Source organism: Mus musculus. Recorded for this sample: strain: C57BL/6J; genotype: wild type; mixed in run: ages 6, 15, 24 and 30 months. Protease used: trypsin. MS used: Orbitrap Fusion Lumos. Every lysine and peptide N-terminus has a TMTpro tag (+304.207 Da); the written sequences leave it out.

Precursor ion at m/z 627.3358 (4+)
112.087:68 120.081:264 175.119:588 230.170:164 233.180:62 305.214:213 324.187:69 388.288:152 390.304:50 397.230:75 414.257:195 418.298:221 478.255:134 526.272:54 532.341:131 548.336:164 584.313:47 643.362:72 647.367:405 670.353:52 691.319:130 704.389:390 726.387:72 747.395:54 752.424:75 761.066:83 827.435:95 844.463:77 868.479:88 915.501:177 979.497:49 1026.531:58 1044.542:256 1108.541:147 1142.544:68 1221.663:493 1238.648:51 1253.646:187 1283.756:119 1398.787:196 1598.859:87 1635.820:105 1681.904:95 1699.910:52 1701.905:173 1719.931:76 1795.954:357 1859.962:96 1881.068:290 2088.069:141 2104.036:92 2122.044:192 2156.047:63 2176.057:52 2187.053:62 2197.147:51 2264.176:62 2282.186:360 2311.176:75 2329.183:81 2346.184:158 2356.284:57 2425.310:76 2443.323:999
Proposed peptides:
  LNDGFKDEATVTEM[+15.9949]RR	99%
Modified residues: oxidation on M14; Mass error: -0.1 ppm; Share of listed intensity explained: 46%; Cleavages seen: 11 of 15; Organism: Mus musculus; Measured neutral mass: 2505.314 Da; Order taken from the database: F5-K6, V11-E13, M14-R15
Matched peaks: 175.119 is y1, 647.367 is b3, 704.389 is b4, 1795.954 is y13-CH4SO, 120.081 is imm(F), 1044.542 is y9-CH4SO, 418.298 is b1, 305.214 is whole tag, 1398.787 is b7, 414.257 is y3-CH4SO, 915.501 is y8-CH4SO, 1108.541 is y9, 478.255 is y3, 532.341 is b2, 691.319 is y5-NH3, 1283.756 is b6, 1859.962 is y13, 1681.904 is b10-H2O, 1598.859 is b9, 844.463 is y7-CH4SO, 752.424 is int. DGFK, 112.087 is imm(R-NH3), 1699.910 is b10, 390.304 is a1, 979.497 is y8